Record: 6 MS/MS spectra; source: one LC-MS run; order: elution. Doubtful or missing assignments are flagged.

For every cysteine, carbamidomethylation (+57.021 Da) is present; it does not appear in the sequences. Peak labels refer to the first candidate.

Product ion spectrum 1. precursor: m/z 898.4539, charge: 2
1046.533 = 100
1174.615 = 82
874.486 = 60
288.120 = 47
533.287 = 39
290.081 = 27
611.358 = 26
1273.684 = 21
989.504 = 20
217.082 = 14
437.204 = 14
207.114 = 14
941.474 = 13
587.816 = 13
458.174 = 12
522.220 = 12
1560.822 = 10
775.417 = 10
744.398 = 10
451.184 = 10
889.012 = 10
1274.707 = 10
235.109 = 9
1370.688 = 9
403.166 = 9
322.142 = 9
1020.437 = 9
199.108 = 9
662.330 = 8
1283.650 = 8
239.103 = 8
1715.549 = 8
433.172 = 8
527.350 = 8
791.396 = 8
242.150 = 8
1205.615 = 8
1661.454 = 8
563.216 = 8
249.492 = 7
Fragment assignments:
533.29	y(4)
662.33	y(5)
775.42	y(6)
874.49	y(7)
989.50	y(8)
1046.53	y(9)
1174.62	y(10)
587.82	y(10)^2+
1273.68	y(11)
1560.82	y(14)
235.11	b(2)
322.14	b(3)
451.18	b(4)
522.22	b(5)
433.17	b(4)-H2O
207.11	a(2)
217.08	SE internal
288.12	SEA internal
Best candidate: AYSEAVKGDVLEMNIR via the M+1 peak - 0.90

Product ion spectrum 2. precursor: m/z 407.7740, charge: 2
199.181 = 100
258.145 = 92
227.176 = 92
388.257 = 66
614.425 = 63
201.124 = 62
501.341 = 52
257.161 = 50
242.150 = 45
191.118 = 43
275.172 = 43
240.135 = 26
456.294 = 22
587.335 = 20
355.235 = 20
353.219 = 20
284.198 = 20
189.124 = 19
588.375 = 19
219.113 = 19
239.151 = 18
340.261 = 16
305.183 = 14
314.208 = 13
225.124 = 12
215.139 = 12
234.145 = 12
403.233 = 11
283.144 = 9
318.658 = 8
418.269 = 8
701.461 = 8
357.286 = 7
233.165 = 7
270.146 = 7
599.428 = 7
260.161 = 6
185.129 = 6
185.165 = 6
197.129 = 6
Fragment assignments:
275.17	y(2)
388.26	y(3)
501.34	y(4)
614.43	y(5)
201.12	b(2)
314.21	b(3)
257.16	y(2)-H2O
258.15	y(2)-NH3
340.26	LLL internal
355.24	LLQ internal
Best candidate: SLLLLQK - 0.60; or anything else - 0.40

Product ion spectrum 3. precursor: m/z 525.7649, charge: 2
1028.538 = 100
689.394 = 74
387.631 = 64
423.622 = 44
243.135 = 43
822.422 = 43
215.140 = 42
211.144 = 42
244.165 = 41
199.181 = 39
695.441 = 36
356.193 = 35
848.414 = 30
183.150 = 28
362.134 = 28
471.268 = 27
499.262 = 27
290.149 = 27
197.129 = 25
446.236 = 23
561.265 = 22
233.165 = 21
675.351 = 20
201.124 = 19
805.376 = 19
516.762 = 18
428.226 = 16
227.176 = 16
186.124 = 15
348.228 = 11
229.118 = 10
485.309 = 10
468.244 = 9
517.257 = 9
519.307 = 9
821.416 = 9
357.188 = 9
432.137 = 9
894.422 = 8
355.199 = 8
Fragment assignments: none
Best candidate: no peptide assigned

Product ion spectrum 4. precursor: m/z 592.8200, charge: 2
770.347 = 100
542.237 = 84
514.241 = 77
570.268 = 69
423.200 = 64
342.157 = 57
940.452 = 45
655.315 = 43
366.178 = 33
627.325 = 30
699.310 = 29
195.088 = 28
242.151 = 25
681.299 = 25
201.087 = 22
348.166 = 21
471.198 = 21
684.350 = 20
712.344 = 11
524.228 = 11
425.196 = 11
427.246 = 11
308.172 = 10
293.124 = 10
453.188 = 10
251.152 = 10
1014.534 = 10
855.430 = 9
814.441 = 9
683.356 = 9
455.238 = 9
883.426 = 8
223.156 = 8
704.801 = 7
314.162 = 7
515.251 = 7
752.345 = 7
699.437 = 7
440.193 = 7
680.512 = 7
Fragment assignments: none
Best candidate: no reliable match

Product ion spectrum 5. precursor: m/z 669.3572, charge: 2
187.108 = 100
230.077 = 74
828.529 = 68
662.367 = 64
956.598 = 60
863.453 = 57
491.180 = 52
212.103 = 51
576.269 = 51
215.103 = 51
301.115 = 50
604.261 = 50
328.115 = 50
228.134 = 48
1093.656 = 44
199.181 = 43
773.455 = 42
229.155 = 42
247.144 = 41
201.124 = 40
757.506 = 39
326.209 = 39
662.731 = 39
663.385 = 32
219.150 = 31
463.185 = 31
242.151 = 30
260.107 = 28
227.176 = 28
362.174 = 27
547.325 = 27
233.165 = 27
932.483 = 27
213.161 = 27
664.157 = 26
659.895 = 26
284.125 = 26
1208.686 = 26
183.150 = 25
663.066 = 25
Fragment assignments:
863.45	y(7)
215.10	b(2)
362.17	b(3)
187.11	a(2)
Best candidate: DVFLPDDYLIK - 0.50; or anything else - 0.50

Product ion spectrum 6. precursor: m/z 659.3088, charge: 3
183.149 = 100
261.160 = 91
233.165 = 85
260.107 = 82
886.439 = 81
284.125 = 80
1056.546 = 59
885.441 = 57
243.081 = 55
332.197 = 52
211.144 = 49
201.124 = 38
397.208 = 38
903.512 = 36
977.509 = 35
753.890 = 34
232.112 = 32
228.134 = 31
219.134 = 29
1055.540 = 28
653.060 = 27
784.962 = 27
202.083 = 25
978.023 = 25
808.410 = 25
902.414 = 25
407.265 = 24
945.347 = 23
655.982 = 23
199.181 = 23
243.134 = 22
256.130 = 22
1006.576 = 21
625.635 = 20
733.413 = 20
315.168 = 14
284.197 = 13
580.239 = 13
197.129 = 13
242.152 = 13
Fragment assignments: none
Best candidate: no reliable match

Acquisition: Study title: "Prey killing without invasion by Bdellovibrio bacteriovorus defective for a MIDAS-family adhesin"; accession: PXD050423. Sample details: organism: Escherichia coli prey with Bdellovibrio bacteriovorus predator; strain: B. bacteriovorus HD100 Δbd0875 on E. coli S17-1; material: empty bdelloplasts enriched by Percoll gradient; genotype: predator deletion of bd0875 (MIDAS adhesin). Proteolytic enzyme: trypsin. Precursors were fragmented using HCD; instrument: Q Exactive.